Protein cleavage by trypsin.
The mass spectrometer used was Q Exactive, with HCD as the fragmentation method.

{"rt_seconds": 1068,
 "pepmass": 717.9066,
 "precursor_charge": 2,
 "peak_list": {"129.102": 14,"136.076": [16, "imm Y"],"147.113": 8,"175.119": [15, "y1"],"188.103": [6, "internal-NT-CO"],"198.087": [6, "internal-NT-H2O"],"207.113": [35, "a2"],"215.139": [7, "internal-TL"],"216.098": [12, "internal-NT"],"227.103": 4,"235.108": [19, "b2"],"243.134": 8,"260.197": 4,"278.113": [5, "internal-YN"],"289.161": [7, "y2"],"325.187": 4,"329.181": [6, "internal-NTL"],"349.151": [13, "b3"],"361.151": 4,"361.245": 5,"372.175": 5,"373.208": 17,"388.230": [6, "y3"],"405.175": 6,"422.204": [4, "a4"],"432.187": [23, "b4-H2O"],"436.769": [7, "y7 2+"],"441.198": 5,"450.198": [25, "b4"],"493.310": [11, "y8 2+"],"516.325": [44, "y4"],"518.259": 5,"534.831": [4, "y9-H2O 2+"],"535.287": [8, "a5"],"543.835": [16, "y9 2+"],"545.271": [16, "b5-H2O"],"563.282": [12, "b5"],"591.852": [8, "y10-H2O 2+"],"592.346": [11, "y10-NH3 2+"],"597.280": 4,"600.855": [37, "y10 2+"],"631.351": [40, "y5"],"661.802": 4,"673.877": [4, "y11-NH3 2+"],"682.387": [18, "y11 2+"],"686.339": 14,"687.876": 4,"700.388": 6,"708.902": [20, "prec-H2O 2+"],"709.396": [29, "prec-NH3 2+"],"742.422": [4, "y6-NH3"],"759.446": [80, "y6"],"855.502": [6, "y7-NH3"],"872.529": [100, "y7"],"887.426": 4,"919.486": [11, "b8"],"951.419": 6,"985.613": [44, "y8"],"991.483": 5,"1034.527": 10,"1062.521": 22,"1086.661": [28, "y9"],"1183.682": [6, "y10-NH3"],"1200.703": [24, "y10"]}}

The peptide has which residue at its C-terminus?
It is arginine (R).

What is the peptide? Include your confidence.
AYNTLIKDKVNR
Posterior probability: 0.99
Other contenders: none found

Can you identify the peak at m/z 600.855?
m/z 600.855 is assigned as y10 2+, that is, the last 10 residues (NTLIKDKVNR), charge 2+.

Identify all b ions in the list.
b2, b3, b4, b5 and b8.